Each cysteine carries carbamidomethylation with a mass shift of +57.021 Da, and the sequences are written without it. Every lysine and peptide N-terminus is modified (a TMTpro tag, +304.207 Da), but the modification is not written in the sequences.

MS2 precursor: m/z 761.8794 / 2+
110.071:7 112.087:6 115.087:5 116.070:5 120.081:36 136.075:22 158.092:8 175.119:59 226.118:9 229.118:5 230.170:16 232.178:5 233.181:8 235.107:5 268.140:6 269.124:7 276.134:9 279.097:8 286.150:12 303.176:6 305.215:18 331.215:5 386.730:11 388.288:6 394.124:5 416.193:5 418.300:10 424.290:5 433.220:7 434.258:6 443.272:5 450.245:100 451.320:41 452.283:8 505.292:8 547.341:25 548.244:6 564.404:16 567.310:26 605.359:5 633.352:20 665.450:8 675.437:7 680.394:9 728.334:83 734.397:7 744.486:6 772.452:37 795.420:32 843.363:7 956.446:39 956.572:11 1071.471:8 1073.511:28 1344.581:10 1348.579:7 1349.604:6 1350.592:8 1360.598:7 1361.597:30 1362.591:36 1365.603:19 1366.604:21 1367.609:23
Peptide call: FDLDYDFQR
Assignment confidence: 99%
Alternatives: n/a
Molecular formula: C64[13C]7H100N14[15N]2O21; Mass error: +1.2 ppm; Cleavages seen: 7 of 8; Termini: one end was not made by the enzyme; Residues whose order the peaks leave open: Y5-D6
Fragment annotation: immonium R-NH3 = 112.087, immonium F = 120.081, immonium Y = 136.075, y1-NH3 = 158.092, y1 = 175.119, internal DL = 229.118, internal FQ = 276.134, internal DY = 279.097, y2-NH3 = 286.150, y2 = 303.176, whole tag = 305.215, internal DYD = 394.124, a1 = 424.290, y3-NH3 = 433.220, y3 = 450.245, b1 = 452.283, y4-NH3 = 548.244, b2 = 567.310, b3 = 680.394, y5 = 728.334, b4 = 795.420, y6 = 843.363, y7 = 956.446, y8 = 1071.471, b6 = 1073.511

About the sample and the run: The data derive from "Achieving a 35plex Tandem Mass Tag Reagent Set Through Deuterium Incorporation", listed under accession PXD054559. Species of origin: Homo sapiens. Sample details: material: cells. Proteolysis: trypsin. Peptide fragmentation: HCD.